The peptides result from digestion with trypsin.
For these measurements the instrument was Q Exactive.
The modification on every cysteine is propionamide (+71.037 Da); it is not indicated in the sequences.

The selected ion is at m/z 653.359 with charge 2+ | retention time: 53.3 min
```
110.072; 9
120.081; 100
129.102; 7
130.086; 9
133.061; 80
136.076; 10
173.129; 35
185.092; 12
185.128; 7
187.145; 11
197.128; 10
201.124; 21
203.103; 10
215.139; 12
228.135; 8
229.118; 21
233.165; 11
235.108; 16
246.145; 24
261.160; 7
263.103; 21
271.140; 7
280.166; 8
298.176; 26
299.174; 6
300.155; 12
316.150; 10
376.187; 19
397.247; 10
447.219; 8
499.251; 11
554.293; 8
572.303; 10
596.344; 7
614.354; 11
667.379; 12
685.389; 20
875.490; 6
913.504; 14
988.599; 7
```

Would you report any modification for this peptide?
No reportable modification.

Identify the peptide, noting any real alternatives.
1. ITTVQAAIDFIN	firm

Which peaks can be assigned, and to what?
{"120.081": "imm. F", "133.061": "y1", "173.129": "internal-TV-28", "185.092": "internal-TT-18", "185.128": "internal-AI", "187.145": "a2", "197.128": "b2-18", "201.124": "internal-TV", "203.103": "internal-TT", "215.139": "b2", "228.135": "y2-18", "229.118": "y2-17", "233.165": "internal-FI-28", "235.108": "internal-DF-28", "246.145": "y2", "261.160": "internal-FI", "263.103": "internal-DF", "271.140": "internal-QAA", "298.176": "b3-18", "299.174": "internal-VQA", "300.155": "internal-AID", "376.187": "y3-17", "397.247": "b4-18", "596.344": "b6-18", "614.354": "b6", "667.379": "b7-18", "685.389": "b7", "913.504": "b9"}

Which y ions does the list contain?
y1 and y2.